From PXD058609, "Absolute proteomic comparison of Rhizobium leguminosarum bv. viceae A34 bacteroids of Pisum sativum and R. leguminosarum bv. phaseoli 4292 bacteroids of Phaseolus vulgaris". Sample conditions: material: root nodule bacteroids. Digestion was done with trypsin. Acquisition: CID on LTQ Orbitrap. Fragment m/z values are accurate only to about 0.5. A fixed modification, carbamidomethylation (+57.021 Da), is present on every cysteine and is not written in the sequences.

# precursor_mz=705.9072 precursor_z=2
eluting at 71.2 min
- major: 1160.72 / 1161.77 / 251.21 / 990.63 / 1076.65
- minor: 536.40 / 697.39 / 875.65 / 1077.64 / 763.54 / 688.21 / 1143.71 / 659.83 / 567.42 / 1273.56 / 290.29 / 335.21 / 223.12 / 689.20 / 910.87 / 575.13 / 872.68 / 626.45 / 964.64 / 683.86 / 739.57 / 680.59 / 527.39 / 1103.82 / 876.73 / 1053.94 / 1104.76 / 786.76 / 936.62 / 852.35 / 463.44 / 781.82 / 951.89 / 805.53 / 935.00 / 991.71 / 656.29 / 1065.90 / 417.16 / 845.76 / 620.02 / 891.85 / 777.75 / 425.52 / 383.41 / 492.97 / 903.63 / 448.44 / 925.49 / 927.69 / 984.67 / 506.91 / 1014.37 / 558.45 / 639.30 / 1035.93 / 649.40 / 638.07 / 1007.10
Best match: HIGIDINSLISTK (0.50); alternatively HIGIDINSIISTK (0.50)
I/L variants: identical fragment masses.
Neutral mass: 1409.800 Da
Fragment assignments (best match): 1160.72 -> y11; 1161.77 -> y11 isotope; 251.21 -> b2; 990.63 -> y9; 1076.65 -> b10; 536.40 -> b5; 875.65 -> y8; 1077.64 -> b10 isotope; 763.54 -> b7; 1143.71 -> y11-NH3; 290.29 -> b3-H2O; 335.21 -> y3; 223.12 -> a2; 1103.82 -> y10; 876.73 -> y8 isotope; 991.71 -> y9 isotope; 448.44 -> y4; 649.40 -> b6